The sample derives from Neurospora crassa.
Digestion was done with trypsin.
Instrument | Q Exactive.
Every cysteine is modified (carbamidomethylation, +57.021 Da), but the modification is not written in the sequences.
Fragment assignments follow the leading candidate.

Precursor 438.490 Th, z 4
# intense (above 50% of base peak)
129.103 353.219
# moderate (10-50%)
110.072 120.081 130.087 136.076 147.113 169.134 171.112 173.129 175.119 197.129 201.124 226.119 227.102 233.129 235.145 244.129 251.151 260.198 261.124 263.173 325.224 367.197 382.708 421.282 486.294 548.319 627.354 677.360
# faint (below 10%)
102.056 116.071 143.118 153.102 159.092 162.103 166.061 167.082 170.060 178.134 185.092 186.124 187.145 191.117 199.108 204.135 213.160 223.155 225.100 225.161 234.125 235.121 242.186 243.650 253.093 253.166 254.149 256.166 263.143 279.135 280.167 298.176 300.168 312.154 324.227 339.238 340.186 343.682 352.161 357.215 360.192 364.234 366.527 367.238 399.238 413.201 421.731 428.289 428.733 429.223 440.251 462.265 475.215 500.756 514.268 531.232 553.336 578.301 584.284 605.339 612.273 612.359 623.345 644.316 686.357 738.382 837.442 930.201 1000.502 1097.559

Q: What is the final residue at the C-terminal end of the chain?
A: It is lysine (K).

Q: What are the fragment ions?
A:
ion	m/z
E immonium	102.056
H immonium	110.072
y1-H2O	129.103
y1-NH3	130.087
Y immonium	136.076
y1	147.113
a2	171.112
b2	199.108
y2-H2O	242.186
y4^2	243.650
y2	260.198
b3-H2O	280.167
b3	298.176
internal-PVD	312.154
internal-KIP	339.238
internal-PEL	340.186
internal-VDH	352.161
internal-DKI	357.215
internal-PYV	360.192
y9^3	366.527
b4	413.201
internal-PVDK	440.251
y4	486.294
y8^2	500.756
internal-PVDKI	553.336
y5-H2O	605.339
y5	623.345
y6	738.382
y7	837.442
y8	1000.502
y9	1097.559

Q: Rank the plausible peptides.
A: TPVDKIPYVDHPELK (0.99)

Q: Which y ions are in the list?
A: y1, y2, y4, y5, y6, y7, y8 and y9.

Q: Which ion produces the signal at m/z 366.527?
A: mz=366.527; ion=y9^3; description=the last 9 residues (PYVDHPELK), charge 3+

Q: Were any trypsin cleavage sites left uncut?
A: 1, on the C-terminal side of K5.